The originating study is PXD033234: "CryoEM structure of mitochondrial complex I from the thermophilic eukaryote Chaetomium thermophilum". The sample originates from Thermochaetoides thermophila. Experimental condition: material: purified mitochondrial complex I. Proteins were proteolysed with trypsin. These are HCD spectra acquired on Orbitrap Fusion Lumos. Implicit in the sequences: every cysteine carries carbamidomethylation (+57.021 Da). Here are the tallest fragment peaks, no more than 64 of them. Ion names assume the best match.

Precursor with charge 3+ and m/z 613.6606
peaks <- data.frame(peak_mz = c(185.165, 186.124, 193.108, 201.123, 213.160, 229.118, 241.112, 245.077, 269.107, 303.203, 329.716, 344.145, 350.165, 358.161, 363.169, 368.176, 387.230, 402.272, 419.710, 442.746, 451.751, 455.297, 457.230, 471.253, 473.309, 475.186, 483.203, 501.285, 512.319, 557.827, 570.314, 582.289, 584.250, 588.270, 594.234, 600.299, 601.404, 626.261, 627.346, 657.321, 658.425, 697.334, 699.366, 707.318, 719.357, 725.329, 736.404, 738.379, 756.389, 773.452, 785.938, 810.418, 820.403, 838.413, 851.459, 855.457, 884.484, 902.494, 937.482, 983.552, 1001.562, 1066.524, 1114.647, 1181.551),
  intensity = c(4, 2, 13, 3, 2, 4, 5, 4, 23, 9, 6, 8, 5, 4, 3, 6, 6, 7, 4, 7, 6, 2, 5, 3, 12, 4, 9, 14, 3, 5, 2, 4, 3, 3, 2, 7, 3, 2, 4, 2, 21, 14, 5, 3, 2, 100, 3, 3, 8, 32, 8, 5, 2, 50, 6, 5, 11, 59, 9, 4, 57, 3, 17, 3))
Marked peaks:
303.203	y3
402.272	y4
473.309	y5
601.404	y6
658.425	y7
329.716	y7^2
773.452	y8
387.230	y8^2
902.494	y9
451.751	y9^2
1001.562	y10
501.285	y10^2
1114.647	y11
557.827	y11^2
736.404	y14^2
785.938	y15^2
851.459	y16^2
269.107	b2
368.176	b3
483.203	b4
725.329	b6
363.169	b6^2
838.413	b7
419.710	b7^2
937.482	b8
1066.524	b9
1181.551	b10
719.357	b13^2
884.484	y9-18
442.746	y9-18^2
983.552	y10-18
350.165	b3-18
594.234	b5-18
707.318	b6-18
820.403	b7-18
241.112	a2
697.334	a6
810.418	a7
185.165	int. IV-28
186.124	int. GK
201.123	int. VE-28
213.160	int. IV
229.118	int. VE
245.077	int. DE
344.145	int. VDE
358.161	int. DEI
457.230	int. VDEI
475.186	int. MVDE
ID: HMVDEIIVEDGKAVGVK (99%)
Modified residues: none | Matched intensity: 89% | Cleavages seen: 13 of 16 | Species: Chaetomium thermophilum | Residues the ladder does not order: E5-I6, G15-K17